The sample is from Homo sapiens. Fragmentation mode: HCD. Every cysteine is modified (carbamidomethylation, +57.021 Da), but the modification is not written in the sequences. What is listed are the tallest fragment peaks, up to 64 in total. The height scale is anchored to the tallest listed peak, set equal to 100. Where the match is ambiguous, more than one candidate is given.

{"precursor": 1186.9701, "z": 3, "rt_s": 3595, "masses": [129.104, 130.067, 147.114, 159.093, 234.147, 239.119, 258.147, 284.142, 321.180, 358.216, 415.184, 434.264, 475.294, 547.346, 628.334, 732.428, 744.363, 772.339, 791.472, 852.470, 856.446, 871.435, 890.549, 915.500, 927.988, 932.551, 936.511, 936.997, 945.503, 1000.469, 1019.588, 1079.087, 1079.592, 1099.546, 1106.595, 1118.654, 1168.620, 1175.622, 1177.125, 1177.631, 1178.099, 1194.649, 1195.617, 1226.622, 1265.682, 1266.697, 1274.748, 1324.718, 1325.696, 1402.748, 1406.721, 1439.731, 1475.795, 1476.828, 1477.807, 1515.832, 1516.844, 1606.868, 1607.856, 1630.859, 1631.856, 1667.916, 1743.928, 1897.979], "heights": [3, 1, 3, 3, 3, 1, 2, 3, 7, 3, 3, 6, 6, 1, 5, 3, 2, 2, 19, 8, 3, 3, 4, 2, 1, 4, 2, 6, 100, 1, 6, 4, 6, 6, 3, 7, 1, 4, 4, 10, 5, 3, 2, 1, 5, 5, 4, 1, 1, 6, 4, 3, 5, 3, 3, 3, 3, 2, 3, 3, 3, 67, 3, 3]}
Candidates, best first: {"IRPSPFRLLSATSN[Deamidated]KWPMGGSGVVEVPFLLSSK": "65%", "IRPSPFRLLSATSNKWPMGGSGVVEVPFLLSSK picked at isotope +1": "25%"}
Protein match: Astacin-like metalloendopeptidase (ASTL, Q6HA08)
Species: Homo sapiens
Neutral mass: 3557.888 Da
Interpreted peaks, assuming the first: y1 +K at 147.114; y2 +S at 234.147; y3 +S at 321.180; y4 +L at 434.264; y5 +L at 547.346; y7 +PF at 791.472; y8 +V at 890.549; y9 +E at 1019.588; y10 +V at 1118.654; y12 +GV at 1274.748; y16 at 1606.868; y17(2+) +P at 852.470; y18(2+) +W at 945.503; y1-H2O at 129.104; y18-NH3(2+) at 936.997; b8-H2O(2+) at 475.294; int. WP at 284.142; int. PFL at 358.216; int. WPM at 415.184; imm. W at 159.093